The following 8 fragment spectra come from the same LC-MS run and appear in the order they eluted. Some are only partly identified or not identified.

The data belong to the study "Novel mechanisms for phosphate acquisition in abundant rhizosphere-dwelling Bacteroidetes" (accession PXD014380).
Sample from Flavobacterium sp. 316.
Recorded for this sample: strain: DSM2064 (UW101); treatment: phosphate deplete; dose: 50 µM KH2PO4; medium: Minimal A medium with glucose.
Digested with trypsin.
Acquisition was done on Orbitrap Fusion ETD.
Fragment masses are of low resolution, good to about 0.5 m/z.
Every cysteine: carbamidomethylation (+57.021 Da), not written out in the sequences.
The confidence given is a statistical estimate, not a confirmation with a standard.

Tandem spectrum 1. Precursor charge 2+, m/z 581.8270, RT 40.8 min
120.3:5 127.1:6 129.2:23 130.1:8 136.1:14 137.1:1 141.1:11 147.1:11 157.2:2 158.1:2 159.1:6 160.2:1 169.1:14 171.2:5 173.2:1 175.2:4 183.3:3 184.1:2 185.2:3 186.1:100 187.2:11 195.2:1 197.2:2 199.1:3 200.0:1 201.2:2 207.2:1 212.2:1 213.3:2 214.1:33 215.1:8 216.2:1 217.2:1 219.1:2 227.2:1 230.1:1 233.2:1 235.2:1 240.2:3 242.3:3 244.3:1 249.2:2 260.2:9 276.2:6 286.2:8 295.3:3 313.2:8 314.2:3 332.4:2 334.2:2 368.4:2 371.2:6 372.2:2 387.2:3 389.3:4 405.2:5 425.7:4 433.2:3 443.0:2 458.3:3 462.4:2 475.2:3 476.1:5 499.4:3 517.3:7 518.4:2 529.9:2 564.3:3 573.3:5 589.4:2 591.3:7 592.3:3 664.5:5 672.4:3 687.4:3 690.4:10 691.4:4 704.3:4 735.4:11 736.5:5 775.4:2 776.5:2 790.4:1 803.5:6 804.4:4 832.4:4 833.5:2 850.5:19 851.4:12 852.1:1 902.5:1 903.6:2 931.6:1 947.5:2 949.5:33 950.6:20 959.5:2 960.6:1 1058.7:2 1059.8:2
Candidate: NVVDAFKELK
Confidence: very strong, 99%
Formula: C53H87N13O16 | Theoretical neutral mass: 1161.6394 Da | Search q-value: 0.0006
Explained peaks: {"129.2": "y1-18", "147.1": "y1", "186.1": "a2", "197.2": "b2-17", "214.1": "b2", "242.3": "y2-18", "260.2": "y2", "313.2": "b3", "371.2": "y3-18", "389.3": "y3", "425.7": "y7^2", "475.2": "y8^2", "517.3": "y4", "518.4": "y4 iso1", "664.5": "y5", "735.4": "y6", "736.5": "y6 iso1", "832.4": "y7-18", "850.5": "y7", "851.4": "y7 iso1", "949.5": "y8", "950.6": "y8 iso1"}

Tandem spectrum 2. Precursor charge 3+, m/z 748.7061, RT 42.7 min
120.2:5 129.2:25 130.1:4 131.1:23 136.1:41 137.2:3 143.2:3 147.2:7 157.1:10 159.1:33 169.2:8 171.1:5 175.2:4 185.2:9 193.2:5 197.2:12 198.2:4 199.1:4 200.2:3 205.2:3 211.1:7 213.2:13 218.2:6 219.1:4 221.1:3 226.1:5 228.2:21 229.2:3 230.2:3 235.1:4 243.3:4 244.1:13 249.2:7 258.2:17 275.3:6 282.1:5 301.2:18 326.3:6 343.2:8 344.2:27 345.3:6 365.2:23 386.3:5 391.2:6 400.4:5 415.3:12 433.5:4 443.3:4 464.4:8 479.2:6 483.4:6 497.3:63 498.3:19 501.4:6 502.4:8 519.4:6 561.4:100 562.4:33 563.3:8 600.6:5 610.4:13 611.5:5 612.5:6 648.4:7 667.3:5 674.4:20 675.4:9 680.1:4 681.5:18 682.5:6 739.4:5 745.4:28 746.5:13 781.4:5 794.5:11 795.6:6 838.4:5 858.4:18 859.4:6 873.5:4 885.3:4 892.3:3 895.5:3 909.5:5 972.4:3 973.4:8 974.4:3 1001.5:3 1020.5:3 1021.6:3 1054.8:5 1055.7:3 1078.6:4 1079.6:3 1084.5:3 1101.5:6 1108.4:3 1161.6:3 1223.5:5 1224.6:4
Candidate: SAVQDFKNEM(+15.99)GYIAIPVM(+15.99)AK
Confidence: very strong, 99%
Formula: C99H158N24O31S2 | Theoretical neutral mass: 2243.0966 Da | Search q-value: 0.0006
Explained peaks: {"129.2": "y1-18", "131.1": "a2", "136.1": "immonium Y", "147.2": "y1", "159.1": "b2", "218.2": "y2", "258.2": "b3", "365.2": "y3", "386.3": "b4", "464.4": "y4", "501.4": "b5", "561.4": "y5", "562.4": "y5 iso1", "648.4": "b6", "674.4": "y6", "675.4": "y6 iso1", "745.4": "y7", "746.5": "y7 iso1", "858.4": "y8", "859.4": "y8 iso1", "873.5": "b8-17", "1001.5": "b9-18", "1078.6": "y10", "1079.6": "y10 iso1", "1223.5": "b11", "1224.6": "b11 iso1"}

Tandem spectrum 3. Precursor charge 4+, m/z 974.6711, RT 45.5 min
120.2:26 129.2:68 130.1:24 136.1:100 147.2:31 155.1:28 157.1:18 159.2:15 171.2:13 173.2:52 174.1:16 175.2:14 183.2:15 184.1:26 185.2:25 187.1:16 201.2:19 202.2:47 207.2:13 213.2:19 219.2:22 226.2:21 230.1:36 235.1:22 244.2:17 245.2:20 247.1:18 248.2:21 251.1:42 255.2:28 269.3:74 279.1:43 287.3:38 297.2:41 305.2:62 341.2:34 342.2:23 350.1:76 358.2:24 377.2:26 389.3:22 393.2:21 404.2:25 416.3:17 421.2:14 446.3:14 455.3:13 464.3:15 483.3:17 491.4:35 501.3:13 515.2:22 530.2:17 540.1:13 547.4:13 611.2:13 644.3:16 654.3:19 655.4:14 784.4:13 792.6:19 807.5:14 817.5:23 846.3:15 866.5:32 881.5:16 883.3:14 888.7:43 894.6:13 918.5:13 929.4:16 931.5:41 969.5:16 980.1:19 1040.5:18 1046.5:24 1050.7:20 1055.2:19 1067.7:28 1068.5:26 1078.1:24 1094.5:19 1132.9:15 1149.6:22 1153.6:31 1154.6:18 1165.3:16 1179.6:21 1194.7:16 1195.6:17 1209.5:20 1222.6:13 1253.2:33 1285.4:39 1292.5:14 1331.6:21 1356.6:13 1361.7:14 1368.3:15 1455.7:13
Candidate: GGSIADYAFNDSDPEKMTAYDKYM(+15.99)YDNYYSVGTK
Confidence: moderate, 80%
Alternative assignments: GGSIADYAFNDSDPEKM(+15.99)TAYDKYMYDNYYSVGTK, very weak, 20%
The site of the modification is ambiguous.
Explained peaks, taking the likeliest candidate: {"120.2": "immonium F", "129.2": "y1-18", "136.1": "immonium Y", "147.2": "y1", "184.1": "b3-18", "202.2": "b3", "248.2": "y2", "297.2": "b4-18", "305.2": "y3", "404.2": "y4", "483.3": "b6-18", "491.4": "y5", "501.3": "b6", "654.3": "y6", "817.5": "y7", "931.5": "y8", "1046.5": "y9", "1067.7": "b20^2", "1094.5": "b11-17", "1209.5": "y10", "1356.6": "y11"}

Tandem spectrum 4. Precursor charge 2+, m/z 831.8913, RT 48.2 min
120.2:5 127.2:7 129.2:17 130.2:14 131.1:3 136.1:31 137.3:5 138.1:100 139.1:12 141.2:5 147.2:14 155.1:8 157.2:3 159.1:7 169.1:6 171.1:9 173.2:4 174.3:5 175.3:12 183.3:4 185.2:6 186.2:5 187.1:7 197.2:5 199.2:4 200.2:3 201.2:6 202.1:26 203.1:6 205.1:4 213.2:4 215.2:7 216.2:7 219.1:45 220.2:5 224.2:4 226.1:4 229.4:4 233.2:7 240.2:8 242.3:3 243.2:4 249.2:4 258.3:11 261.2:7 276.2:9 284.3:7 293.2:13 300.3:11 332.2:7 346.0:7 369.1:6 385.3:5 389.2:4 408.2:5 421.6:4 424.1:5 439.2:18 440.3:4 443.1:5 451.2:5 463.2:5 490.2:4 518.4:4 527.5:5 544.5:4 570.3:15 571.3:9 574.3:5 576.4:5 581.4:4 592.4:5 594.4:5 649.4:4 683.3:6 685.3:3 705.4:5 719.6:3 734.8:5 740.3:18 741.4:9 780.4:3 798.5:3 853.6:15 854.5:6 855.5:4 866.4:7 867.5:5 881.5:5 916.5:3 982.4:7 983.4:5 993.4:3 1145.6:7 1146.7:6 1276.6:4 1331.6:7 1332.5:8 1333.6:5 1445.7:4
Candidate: AM(+15.99)LGEYELGLMYEK
Confidence: very strong, 99%
Formula: C74H115N15O24S2 | Theoretical neutral mass: 1661.7681 Da | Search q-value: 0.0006
Explained peaks: {"129.2": "y1-18", "136.1": "immonium Y", "147.2": "y1", "201.2": "b2-18", "202.1": "b2-17", "219.1": "b2", "258.3": "y2-18", "276.2": "y2", "332.2": "b3", "389.2": "b4", "439.2": "y3", "440.3": "y3 iso1", "490.2": "a5", "518.4": "b5", "570.3": "y4", "683.3": "y5", "740.3": "y6", "741.4": "y6 iso1", "853.6": "y7", "854.5": "y7 iso1", "982.4": "y8", "983.4": "y8 iso1", "1145.6": "y9", "1146.7": "y9 iso1", "1331.6": "y11"}

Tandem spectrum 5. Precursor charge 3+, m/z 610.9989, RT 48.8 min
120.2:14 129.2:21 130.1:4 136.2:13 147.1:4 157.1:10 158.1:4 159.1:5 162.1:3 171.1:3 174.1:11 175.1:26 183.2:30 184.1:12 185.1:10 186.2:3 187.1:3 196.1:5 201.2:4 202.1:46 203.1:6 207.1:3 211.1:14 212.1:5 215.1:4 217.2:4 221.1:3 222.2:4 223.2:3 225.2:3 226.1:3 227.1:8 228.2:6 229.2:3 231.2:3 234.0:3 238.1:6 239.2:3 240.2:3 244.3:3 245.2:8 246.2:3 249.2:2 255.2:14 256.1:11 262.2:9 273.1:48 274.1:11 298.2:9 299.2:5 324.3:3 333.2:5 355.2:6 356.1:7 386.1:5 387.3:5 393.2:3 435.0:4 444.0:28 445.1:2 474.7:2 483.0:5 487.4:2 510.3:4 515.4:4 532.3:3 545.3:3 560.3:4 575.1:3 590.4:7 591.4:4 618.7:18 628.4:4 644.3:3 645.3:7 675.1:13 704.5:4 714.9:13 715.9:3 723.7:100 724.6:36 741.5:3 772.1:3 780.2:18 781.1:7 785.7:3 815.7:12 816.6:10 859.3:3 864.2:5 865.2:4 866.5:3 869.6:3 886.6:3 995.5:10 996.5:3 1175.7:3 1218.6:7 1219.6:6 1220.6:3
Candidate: NSALPISFDQILNSRR
Confidence: very strong, 99%
Formula: C79H131N25O25 | Theoretical neutral mass: 1829.9748 Da | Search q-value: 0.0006
Explained peaks: {"120.2": "immonium F", "157.1": "y1-18", "174.1": "a2", "175.1": "y1", "202.1": "b2", "245.2": "a3", "255.2": "b3-18", "273.1": "b3", "386.1": "b4", "444.0": "y7^2", "532.3": "y4", "618.7": "y10^2", "645.3": "y5", "675.1": "y11^2", "714.9": "y12-17^2 or y12-18^2", "723.7": "y12^2", "780.2": "y13^2", "815.7": "y14^2", "886.6": "y7"}

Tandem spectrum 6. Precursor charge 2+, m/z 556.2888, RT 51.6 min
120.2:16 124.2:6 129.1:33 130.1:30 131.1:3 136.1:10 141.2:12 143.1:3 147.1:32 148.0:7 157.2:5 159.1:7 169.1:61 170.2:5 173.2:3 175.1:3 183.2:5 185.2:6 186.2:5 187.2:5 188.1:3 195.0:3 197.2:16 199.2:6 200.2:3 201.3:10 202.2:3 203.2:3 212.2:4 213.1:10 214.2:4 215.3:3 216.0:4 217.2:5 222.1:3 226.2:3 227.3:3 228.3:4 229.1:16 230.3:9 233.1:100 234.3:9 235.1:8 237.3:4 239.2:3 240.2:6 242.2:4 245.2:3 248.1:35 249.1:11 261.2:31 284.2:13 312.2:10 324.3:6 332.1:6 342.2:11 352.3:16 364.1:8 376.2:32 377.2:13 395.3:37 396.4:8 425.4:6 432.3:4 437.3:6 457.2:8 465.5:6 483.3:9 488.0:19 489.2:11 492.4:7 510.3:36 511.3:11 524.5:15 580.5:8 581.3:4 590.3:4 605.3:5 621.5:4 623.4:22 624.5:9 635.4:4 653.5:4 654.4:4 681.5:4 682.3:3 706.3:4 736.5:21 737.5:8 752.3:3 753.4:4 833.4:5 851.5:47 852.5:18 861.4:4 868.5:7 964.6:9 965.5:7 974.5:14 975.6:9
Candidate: M(+15.99)LDLLDFTK
Confidence: strong, 85%
Alternative assignments: M(+15.99)IDLLDFTK, very weak, 10%
The sequence fits with Ile and with Leu.
Formula: C50H82N10O16S | Theoretical neutral mass: 1110.5631 Da
Explained peaks, taking the likeliest candidate: {"120.2": "immonium F", "129.1": "y1-18", "147.1": "y1", "233.1": "a2", "248.1": "y2", "261.2": "b2", "312.2": "y5^2", "376.2": "b3", "395.3": "y3", "396.4": "y3 iso1", "489.2": "b4", "492.4": "y4-18", "510.3": "y4", "511.3": "y4 iso1", "605.3": "y5-18", "623.4": "y5", "624.5": "y5 iso1", "736.5": "y6", "737.5": "y6 iso1", "851.5": "y7", "852.5": "y7 iso1", "964.6": "y8"}

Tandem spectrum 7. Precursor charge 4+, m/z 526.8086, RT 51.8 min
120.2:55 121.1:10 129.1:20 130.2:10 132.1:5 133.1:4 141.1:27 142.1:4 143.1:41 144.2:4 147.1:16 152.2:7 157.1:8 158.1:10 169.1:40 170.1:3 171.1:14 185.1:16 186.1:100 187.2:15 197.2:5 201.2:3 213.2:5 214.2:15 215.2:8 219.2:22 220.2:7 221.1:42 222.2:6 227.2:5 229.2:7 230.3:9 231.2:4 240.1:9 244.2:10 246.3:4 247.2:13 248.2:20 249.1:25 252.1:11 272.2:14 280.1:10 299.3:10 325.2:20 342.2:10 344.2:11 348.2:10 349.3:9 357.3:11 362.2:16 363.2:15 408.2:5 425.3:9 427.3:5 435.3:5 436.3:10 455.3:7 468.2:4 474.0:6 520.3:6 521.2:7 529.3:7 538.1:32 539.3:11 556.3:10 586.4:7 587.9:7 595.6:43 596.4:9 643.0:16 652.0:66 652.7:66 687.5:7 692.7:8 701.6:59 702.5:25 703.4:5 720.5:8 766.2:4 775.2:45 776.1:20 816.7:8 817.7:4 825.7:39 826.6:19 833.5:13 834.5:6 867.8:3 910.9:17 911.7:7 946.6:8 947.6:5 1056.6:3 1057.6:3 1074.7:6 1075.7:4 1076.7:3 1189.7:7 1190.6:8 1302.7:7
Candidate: ANIGITFVLDQVIRKSTTK
Confidence: very strong, 99%
Formula: C94H162N26O28 | Theoretical neutral mass: 2103.2052 Da | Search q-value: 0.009
Explained peaks: {"120.2": "immonium F", "129.1": "y1-18", "147.1": "y1", "158.1": "a2", "169.1": "b2-17", "186.1": "b2", "248.2": "y2", "299.3": "b3", "436.3": "y4", "720.5": "y6", "833.5": "y7", "834.5": "y7 iso1"}

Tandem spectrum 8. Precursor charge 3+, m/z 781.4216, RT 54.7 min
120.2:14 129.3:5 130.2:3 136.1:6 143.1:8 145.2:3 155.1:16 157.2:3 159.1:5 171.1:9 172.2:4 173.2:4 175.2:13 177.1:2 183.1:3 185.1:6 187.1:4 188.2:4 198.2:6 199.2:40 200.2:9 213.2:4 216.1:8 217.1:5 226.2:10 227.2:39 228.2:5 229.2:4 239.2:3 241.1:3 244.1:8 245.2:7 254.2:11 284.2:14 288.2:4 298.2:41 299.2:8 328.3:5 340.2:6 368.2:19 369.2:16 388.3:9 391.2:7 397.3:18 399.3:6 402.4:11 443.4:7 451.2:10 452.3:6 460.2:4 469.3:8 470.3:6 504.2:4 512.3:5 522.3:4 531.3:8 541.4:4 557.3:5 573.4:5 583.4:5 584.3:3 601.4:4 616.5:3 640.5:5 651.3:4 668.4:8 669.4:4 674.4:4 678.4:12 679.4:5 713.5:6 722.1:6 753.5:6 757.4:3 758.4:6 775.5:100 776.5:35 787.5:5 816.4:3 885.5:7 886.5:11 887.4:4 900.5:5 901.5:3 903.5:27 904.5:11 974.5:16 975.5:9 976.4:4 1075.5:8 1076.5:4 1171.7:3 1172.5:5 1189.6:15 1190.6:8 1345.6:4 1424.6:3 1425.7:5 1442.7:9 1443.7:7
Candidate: IIAVLDAGFPGVNTAQPFENLR
Confidence: very strong, 99%
Formula: C107H168N28O31 | Theoretical neutral mass: 2341.2430 Da | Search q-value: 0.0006
Explained peaks: {"120.2": "immonium F", "175.2": "y1", "199.2": "a2", "227.2": "b2", "288.2": "y2", "298.2": "b3", "388.3": "y6^2", "397.3": "b4", "402.4": "y3", "531.3": "y4", "668.4": "a7", "678.4": "y5", "679.4": "y5 iso1", "722.1": "y13^2", "753.5": "b8", "757.4": "y6-18", "758.4": "y6-17", "775.5": "y6", "776.5": "y6 iso1", "885.5": "y7-18", "886.5": "y7-17", "887.4": "y7-17 iso1", "900.5": "b9", "901.5": "b9 iso1", "903.5": "y7", "904.5": "y7 iso1", "974.5": "y8", "975.5": "y8 iso1", "1075.5": "y9", "1076.5": "y9 iso1", "1171.7": "y10-18", "1189.6": "y10", "1190.6": "y10 iso1", "1345.6": "y12", "1442.7": "y13", "1443.7": "y13 iso1"}